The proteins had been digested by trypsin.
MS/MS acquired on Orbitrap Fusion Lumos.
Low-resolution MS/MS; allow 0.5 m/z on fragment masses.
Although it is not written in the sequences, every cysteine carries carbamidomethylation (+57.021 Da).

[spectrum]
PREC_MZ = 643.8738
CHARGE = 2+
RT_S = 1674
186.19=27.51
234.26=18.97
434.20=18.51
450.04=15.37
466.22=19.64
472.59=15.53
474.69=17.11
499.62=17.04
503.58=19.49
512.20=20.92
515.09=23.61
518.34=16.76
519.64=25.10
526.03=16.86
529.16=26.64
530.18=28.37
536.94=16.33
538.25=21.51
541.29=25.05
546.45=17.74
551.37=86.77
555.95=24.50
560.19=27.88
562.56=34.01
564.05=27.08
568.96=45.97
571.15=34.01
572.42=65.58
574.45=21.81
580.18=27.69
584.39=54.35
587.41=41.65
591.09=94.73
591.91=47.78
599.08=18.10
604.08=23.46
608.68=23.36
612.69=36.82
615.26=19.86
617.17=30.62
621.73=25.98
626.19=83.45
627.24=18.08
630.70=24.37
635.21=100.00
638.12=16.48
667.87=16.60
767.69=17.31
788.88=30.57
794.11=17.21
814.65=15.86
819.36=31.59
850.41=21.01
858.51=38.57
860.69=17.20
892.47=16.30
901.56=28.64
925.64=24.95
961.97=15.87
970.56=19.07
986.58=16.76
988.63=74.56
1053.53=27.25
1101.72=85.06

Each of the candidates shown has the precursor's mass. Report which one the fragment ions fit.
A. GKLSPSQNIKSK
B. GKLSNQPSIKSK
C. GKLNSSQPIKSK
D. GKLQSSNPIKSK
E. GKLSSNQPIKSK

E fits best. Series b and y, matched ions: 10 for A, 11 for B, 11 for C, 11 for D and 13 for E.

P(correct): 99%
Peak identities: 635.21 parent-H2O 2+, 551.37 y10 2+, 1101.72 y10, 988.63 y9, 572.42 y5, 587.41 b6, 571.15 b11 2+, 901.56 y8, 186.19 b2, 1053.53 b10, 925.64 b9, 970.56 y9-H2O, 234.26 y2, 814.65 y7